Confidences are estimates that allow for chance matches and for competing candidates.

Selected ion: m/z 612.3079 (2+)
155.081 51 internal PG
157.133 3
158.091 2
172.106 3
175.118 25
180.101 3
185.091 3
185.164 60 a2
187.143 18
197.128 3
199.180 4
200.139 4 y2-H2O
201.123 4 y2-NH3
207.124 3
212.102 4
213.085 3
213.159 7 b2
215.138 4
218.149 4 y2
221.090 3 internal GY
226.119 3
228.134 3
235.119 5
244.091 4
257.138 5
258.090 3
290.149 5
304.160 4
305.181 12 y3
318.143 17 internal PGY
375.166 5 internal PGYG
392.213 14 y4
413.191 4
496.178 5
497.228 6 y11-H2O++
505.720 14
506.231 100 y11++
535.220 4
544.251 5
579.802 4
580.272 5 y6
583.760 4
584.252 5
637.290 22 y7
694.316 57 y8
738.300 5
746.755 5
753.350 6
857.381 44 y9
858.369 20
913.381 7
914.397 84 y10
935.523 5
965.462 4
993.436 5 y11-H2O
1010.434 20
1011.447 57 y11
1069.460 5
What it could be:
- VIPGYGGGMSSAK (secure, 99%)
Formula: C53H86N14O17S
Monoisotopic mass: 1222.6016 Da
Precursor mass error: -0.3 ppm
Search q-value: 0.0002
Precursor neutral mass: 1222.601 Da
Order not fixed by the main ion series: V1-I2, G8-M9, A12-K13

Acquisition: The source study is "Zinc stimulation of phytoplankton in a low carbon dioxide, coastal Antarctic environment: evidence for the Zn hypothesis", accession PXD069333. Experimental condition: organism: marine phytoplankton community (marine metagenome); material: seawater particulate biomass on GFF filter; setting: coastal Antarctic surface ocean, shipboard incubation. The sample was digested using trypsin. Data were collected on Orbitrap Fusion.